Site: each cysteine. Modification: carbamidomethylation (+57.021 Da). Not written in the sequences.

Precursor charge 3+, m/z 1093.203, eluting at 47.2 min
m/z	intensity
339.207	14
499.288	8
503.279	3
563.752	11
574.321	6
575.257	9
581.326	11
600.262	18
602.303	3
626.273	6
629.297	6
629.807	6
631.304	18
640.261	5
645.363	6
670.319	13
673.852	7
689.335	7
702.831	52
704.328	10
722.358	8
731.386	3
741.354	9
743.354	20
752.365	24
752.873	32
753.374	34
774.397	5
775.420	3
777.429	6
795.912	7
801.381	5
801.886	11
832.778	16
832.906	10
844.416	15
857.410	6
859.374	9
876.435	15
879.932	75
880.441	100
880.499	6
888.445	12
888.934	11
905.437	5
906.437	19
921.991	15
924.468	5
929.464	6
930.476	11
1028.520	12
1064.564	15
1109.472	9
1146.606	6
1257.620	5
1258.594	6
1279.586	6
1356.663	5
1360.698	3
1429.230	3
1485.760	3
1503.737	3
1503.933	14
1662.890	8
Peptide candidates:
1) DAVDQAGADTSIIFVPPAFAADAIM[+15.9949]EAADAGIK, probability 0.60
Peak labels: y5 = 503.279 | y6 = 574.321 | b6 = 600.262 | b7-NH3 = 640.261 | y7 = 645.363 | y8 = 774.397 | b13 = 1257.620 | b15 = 1503.737

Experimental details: In terms of species, the sample is from Flavobacterium sp. F52. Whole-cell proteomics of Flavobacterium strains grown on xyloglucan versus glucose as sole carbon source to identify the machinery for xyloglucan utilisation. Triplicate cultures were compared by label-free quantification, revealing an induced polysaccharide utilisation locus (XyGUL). The enzyme used for digestion was trypsin. The mass spectrometer was Orbitrap Fusion.